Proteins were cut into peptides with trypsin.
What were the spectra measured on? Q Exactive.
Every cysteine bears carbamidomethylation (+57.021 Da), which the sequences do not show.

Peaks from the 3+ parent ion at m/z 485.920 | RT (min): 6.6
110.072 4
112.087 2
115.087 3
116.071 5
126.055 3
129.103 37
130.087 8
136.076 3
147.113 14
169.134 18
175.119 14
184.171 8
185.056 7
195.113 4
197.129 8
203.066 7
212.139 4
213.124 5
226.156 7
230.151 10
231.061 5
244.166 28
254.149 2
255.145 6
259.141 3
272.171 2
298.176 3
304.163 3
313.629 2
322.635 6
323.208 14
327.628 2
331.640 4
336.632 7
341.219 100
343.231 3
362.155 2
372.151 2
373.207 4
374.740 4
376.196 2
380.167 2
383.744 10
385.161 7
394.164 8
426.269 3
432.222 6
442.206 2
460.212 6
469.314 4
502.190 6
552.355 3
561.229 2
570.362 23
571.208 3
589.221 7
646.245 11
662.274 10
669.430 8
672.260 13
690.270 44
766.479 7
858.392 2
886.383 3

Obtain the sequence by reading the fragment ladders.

Charge 3+ and m/z 485.920 put the neutral mass of the precursor at 1454.738 Da.

y series (read from the C-terminus; start 19.018, water plus a proton):
y1 147.113: +128.095 = K
y2 244.166: +97.053 = P
y3 341.219: +97.053 = P
y4 469.314: +128.095 = K
y5 570.362: +101.048 = T
y6 669.430: +99.068 = V
y7 766.479: +97.049 = P
The last y ion falls 689.27 short of MH+, which corresponds to a stretch that the mass alone does not identify

b series, reading in from the N-terminus, initial value a proton (1.007):
b2 231.061: +230.054 = possibly D + D
b4 502.190: +271.129 = perhaps D + R (order unknown)
b5 589.221: +87.031 = S
b6 690.270: +101.049 = T
b8 886.383: +196.113 = perhaps P + V (order unknown)

These steps get as far as [gap 230.054][gap 271.129]STPVTKPPK, leaving the gaps open.

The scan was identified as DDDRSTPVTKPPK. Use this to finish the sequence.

230.054 Da is DD, whose residues add up to 230.054.
271.129 Da is DR, whose residues add up to 271.128.
Total: 1454.737 Da calculated, 1454.738 Da from the precursor.

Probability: 0.99
Interpreted peaks:
imm(R-NH3): 112.087
y1-H2O: 129.103
y1-NH3: 130.087
y1: 147.113
int PV-CO: 169.134
int PP: 195.113
int PV: 197.129
a2: 203.066
int TK-H2O: 212.139
y2-H2O: 226.156
int TK: 230.151
b2: 231.061
y2: 244.166
int TPV: 298.176
y3-H2O: 323.208
b6-H2O^2: 336.632
y3: 341.219
y7-H2O^2: 374.740
y7^2: 383.744
b7-H2O^2: 385.161
b7^2: 394.164
int PVTK: 426.269
int DRST: 460.212
y4: 469.314
b4: 502.190
y5-H2O: 552.355
a5: 561.229
y5: 570.362
b5-H2O: 571.208
b5: 589.221
a6: 662.274
y6: 669.430
b6-H2O: 672.260
b6: 690.270
y7: 766.479
a8: 858.392
b8: 886.383